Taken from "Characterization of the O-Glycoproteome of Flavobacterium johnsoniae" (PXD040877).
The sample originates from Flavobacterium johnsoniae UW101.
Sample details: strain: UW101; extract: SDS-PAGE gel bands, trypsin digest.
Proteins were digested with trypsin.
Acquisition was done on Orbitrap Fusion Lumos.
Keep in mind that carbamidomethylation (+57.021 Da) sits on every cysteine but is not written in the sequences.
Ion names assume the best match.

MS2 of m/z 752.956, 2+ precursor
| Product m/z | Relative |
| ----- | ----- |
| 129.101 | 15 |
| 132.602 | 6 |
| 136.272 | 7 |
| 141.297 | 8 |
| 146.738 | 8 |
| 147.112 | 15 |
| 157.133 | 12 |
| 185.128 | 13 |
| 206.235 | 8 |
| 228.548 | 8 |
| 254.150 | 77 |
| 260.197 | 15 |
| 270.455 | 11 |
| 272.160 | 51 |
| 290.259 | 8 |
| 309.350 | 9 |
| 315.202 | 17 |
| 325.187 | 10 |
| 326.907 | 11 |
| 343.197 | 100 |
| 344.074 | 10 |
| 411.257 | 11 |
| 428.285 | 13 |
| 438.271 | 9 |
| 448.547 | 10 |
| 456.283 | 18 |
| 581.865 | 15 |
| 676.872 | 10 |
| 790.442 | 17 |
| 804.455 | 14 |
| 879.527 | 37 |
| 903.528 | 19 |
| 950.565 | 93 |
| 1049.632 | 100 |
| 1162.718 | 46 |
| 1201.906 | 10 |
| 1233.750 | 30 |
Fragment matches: 129.101 -> y1-H2O; 147.112 -> y1; 157.133 -> internal-LA-CO; 185.128 -> internal-LA; 254.150 -> b3-H2O; 260.197 -> y2; 272.160 -> b3; 315.202 -> a4; 325.187 -> b4-H2O; 343.197 -> b4; 428.285 -> a5; 438.271 -> b5-H2O; 456.283 -> b5; 581.865 -> y10²⁺; 879.527 -> y7; 950.565 -> y8; 1049.632 -> y9; 1162.718 -> y10; 1233.750 -> y11
Sequence: ASLAIVASKYQLLK
How sure: 99%
Elemental formula: C70H121N17O19
Calculated monoisotopic mass: 1503.9025 Da
Backbone bonds with an ion: 7 of 13
Protein match: Outer membrane efflux protein (Fjoh_1671, A5FJB2)
Protein positions: 121-134
Protein's organism: Flavobacterium johnsoniae
Measured neutral mass: 1503.897 Da
Stretches of unproven order: A1-L3, S8-L12